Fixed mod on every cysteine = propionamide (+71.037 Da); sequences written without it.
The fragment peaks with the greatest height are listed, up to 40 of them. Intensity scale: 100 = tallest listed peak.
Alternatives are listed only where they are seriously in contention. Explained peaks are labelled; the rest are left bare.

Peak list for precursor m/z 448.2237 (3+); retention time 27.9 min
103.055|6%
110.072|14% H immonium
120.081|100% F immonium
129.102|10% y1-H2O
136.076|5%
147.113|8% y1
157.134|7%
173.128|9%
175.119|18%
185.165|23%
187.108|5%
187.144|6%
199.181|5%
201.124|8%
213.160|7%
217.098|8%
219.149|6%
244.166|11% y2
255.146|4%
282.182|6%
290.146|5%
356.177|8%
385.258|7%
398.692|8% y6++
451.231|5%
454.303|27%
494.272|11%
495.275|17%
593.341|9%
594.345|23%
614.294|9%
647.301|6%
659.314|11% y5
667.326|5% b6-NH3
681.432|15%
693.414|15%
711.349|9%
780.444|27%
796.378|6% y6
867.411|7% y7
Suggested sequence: FNTLAHWDNPK, confident
Modified residues: none | Formula: C62H87N17O17 | Monoisotopic mass: 1341.6466 Da | Mass error: +2.0 ppm | Explained intensity: 36% | Cleavages seen: 5 of 10 | Measured neutral mass: 1341.649 Da | Order taken from the database: F1-L4, W7-N9

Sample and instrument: Peptides were generated by digestion with trypsin. The peptides were measured on Q Exactive.